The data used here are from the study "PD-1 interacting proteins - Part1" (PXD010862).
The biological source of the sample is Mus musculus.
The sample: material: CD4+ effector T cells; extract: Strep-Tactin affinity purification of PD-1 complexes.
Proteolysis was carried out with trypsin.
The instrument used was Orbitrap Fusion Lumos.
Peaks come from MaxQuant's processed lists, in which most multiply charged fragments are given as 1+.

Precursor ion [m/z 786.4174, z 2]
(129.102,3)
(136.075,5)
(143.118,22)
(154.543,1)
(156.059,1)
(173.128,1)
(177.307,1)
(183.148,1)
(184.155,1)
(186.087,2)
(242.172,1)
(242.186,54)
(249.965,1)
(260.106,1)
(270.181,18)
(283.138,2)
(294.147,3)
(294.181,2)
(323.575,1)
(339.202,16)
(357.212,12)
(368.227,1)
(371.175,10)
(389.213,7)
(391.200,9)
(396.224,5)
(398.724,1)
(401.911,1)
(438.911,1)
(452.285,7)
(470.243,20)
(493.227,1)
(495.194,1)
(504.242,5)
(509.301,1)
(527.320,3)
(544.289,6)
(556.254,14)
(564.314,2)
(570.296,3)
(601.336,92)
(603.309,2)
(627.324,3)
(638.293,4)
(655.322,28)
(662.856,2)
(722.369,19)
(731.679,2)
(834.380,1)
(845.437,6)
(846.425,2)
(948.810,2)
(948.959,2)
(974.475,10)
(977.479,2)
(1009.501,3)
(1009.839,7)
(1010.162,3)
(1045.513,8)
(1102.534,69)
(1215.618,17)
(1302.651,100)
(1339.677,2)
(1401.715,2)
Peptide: (+57.02)-LVSIGAEEIVDGNAK
Estimated probability: 0.80
What each peak is:
ion	m/z
y1-H2O	129.102
a1	143.118
internal-NA	186.087
a2	242.186
b2	270.181
b3-H2O	339.202
b3	357.212
y4	389.213
b4-H2O	452.285
y5	504.242
b5	527.320
y6	603.309
y8	845.437
y9	974.475
y10	1045.513
y11	1102.534
y12	1215.618
y13	1302.651
y14	1401.715